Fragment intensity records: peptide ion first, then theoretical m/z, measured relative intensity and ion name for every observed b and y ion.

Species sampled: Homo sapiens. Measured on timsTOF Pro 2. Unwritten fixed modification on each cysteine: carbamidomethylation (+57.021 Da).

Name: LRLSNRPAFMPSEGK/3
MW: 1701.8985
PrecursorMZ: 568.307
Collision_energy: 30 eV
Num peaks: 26
204.1343 312 y2
270.1924 310 b2
333.1768 312 y3
370.7299 393 b6^2
383.2765 285 b3
420.2089 296 y4
454.7749 385 b8^2
470.3085 329 b4
482.2339 140 y9^2
517.2617 224 y5
528.3091 293 b9^2
584.3514 132 b5
593.8293 78 b10^2
617.3058 293 y11^2
642.3557 393 b11^2
648.3021 83 y6
685.8717 293 b12^2
717.3639 347 y13^2
740.4526 275 b6
750.3930 999 b13^2
778.9037 800 b14^2
795.3705 180 y7
837.5054 261 b7
866.4077 178 y8
963.4604 194 y9
1186.6514 261 b10

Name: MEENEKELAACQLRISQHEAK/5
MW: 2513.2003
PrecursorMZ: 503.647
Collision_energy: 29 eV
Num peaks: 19
261.0904 516 b2
347.1925 484 y3
484.2514 595 y4
484.7672 569 y8^2
502.2237 292 b8^2
504.1759 345 b4
541.3093 468 y9^2
605.3386 887 y10^2
612.3100 377 y5
633.2184 175 b5
653.2761 420 b11^2
685.3539 824 y11^2
699.3420 292 y6
720.8724 516 y12^2
756.3910 999 y13^2
761.3134 430 b6
877.4543 425 y15^2
890.3560 425 b7
941.5018 707 y16^2

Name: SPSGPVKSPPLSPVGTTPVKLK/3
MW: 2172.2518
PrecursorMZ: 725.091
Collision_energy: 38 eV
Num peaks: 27
388.2918 376 y3
422.2686 371 y8^2
467.7533 821 b10^2
520.3292 475 y10^2
524.2953 941 b11^2
525.2667 322 b6
563.8452 533 y11^2
567.8113 165 b12^2
584.4130 665 y5
616.3377 999 b13^2
653.3617 268 b7
665.8719 632 b14^2
685.4607 235 y6
717.4399 376 y14^2
740.3937 210 b8
744.9065 260 b16^2
786.5084 462 y7
837.4465 495 b9
843.5298 595 y8
942.5983 396 y9
951.5748 318 y19^2
995.0908 380 y20^2
1014.0804 462 b21^2
1039.6510 376 y10
1047.5834 561 b11
1126.6830 305 y11
1134.6154 400 b12

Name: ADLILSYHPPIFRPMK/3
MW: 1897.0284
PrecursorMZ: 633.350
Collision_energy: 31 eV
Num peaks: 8
300.1554 343 b3
561.8157 333 y9^2
643.3474 263 y10^2
686.8633 170 y11^2
743.4054 999 y12^2
799.9474 370 y13^2
856.4894 130 y14^2
985.5652 380 y8

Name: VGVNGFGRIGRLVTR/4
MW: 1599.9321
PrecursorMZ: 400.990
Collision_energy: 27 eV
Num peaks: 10
276.1666 240 y2
375.2350 184 y3
407.7665 432 y7^2
488.3191 548 y4
514.3278 293 y9^2
587.8620 421 y10^2
616.3727 466 y11^2
644.4202 207 y5
673.3942 999 y12^2
814.5258 255 y7

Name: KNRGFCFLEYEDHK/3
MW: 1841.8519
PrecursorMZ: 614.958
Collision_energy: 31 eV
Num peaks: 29
284.1717 451 y2
302.1717 201 b5^2
382.1870 163 b6^2
399.1987 234 y3
399.2463 117 b3
410.6772 264 y6^2
455.7213 308 b7^2
467.2193 166 y7^2
512.2633 413 b8^2
528.2413 96 y4
540.7535 89 y8^2
576.7845 605 b9^2
603.3362 75 b5
658.3162 134 b10^2
691.3046 54 y5
694.3030 118 y10^2
722.8137 135 y11^2
722.8375 252 b11^2
763.3668 205 b6
780.3510 415 b12^2
820.3472 999 y6
848.8805 76 b13^2
857.8857 254 y13^2
910.4352 193 b7
933.4312 172 y7
1023.5193 171 b8
1080.4996 197 y8
1152.5619 142 b9
1240.5303 64 y9

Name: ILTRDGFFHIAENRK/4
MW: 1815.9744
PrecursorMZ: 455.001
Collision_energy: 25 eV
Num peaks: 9
309.1719 788 y5^2
417.2568 442 y3
434.2434 813 y7^2
544.2878 602 b9^2
546.2994 500 y4
617.3365 999 y5
730.4206 448 y6
950.5094 397 b8
1014.5479 692 y8

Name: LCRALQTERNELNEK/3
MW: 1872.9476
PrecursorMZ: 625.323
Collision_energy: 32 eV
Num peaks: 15
276.1554 544 y2
451.7382 62 y7^2
564.8008 523 b9^2
614.3443 510 b5
621.8222 448 b10^2
632.3250 531 y5
686.3435 641 b11^2
687.3546 999 y11^2
742.4028 806 b6
742.8856 765 b12^2
799.9070 785 b13^2
800.9237 489 y13^2
864.4283 627 b14^2
1031.5116 331 y8
1132.5593 186 y9

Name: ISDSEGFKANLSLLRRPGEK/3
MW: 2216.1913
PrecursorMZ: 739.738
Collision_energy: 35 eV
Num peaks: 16
316.1503 87 b3
371.7196 538 y6^2
403.1823 999 b4
430.2296 424 y4
532.2249 429 b5
586.3307 347 y5
677.4017 524 y12^2
741.4492 493 y13^2
742.4318 233 y6
814.9834 534 y14^2
843.4941 716 y15^2
864.4098 46 b8
908.0154 379 y16^2
951.5314 410 y17^2
1009.0449 625 y18^2
1052.5609 671 y19^2

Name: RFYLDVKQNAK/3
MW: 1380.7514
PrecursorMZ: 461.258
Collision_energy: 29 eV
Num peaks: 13
304.1768 787 b2
332.1928 590 y3
460.2514 983 y4
467.2401 841 b3
525.7902 795 b8^2
580.3242 448 b4
588.3464 999 y5
687.4148 637 y6
695.3511 889 b5
794.4196 440 b6
802.4418 732 y7
922.5145 692 b7
1164.6160 378 b9

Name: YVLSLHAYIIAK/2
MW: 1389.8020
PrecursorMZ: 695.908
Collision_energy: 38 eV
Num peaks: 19
218.1499 410 y2
263.1390 651 b2
331.2340 517 y3
376.2231 477 b3
444.3181 567 y4
463.2551 270 b4
607.3813 466 y5
678.4185 662 y6
713.3981 477 b6
784.4352 539 b7
815.4774 999 y7
928.5615 662 y8
947.4985 399 b8
1015.5935 286 y9
1060.5826 455 b9
1128.6776 443 y10
1173.6666 584 b10
1227.7460 539 y11
1244.7037 354 b11

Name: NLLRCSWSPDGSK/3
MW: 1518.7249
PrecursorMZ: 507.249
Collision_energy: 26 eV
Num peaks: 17
252.1266 779 y5^2
291.1663 484 y3
295.6426 368 y6^2
406.1932 445 y4
465.7343 325 b7^2
503.2460 593 y5
509.2504 345 b8^2
590.2642 418 y10^2
590.2780 565 y6
646.8062 999 y11^2
657.3501 54 b5
703.3483 465 y12^2
744.3821 345 b6
776.3574 213 y7
863.3893 279 y8
930.4614 310 b7
1017.4935 89 b8

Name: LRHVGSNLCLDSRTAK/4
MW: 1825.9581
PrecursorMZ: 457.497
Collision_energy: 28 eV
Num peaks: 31
218.1499 230 y2
253.6635 519 b4^2
270.1924 243 b2
281.6690 386 y5^2
282.1743 340 b5^2
325.6903 264 b6^2
339.1825 333 y6^2
382.7117 657 b7^2
395.7245 250 y7^2
407.2514 200 b3
439.2538 765 b8^2
475.2987 108 y4
475.7398 225 y8^2
506.3198 547 b4
519.2691 234 b9^2
532.2819 305 y9^2
562.3307 549 y5
563.3412 335 b5
589.3033 223 y10^2
632.8193 202 y11^2
633.3246 188 b11^2
650.3733 289 b6
661.3301 126 y12^2
677.3577 999 y6
764.4162 618 b7
790.4418 749 y7
877.5002 195 b8
950.4724 358 y8
1037.5309 198 b9
1063.5564 246 y9
1177.5994 133 y10

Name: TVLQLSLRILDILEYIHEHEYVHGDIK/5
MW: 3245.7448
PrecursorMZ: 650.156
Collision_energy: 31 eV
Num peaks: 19
260.1969 259 y2
549.2723 999 y9^2
569.3042 458 y5
613.7936 711 y10^2
668.3726 370 y6
682.3231 952 y11^2
820.3968 717 y13^2
831.4359 341 y7
884.9181 711 y14^2
941.4601 835 y15^2
960.4785 353 y8
998.0021 388 y16^2
1055.5156 135 y17^2
1097.5375 311 y9
1168.5997 494 y19^2
1226.5801 264 y10
1246.6503 206 y20^2
1252.7623 53 b11
1363.6389 65 y11